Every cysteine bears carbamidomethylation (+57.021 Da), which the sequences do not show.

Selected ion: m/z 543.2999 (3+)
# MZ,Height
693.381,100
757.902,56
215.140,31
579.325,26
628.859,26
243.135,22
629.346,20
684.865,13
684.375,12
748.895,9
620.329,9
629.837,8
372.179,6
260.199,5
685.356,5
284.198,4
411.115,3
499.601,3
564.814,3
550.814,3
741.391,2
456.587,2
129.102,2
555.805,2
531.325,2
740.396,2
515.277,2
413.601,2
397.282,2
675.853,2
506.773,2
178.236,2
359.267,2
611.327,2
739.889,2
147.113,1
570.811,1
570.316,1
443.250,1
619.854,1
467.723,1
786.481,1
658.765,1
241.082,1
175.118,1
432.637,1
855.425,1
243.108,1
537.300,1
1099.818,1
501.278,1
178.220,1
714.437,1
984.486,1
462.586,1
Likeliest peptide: LEEVGVRAQDRLDK, 99%
Modified residues: none
Precursor error: +5.5 ppm
Explained intensity: 77%
Precursor neutral mass: 1626.878 Da
Order not fixed by the main ion series: R7-D10, R11-D13
Identified fragments: 129.102 is y1-H2O+, 147.113 is y1+, 215.140 is a2+, 243.135 is b2+, 372.179 is b3+, 501.278 is y8++, 531.325 is y4+, 537.300 is precursor-H2O+++, 550.814 is y9++, 570.316 is y10-H2O++, 570.811 is y10-NH3++, 579.325 is y10++, 619.854 is y11-H2O++, 628.859 is y11++, 684.375 is y12-H2O++, 684.865 is y12-NH3++, 693.381 is y12++, 741.391 is b13++, 748.895 is y13-H2O++, 757.902 is y13++

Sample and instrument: enzyme=trypsin. Mass spectrometer Orbitrap Fusion Lumos, fragmentation HCD.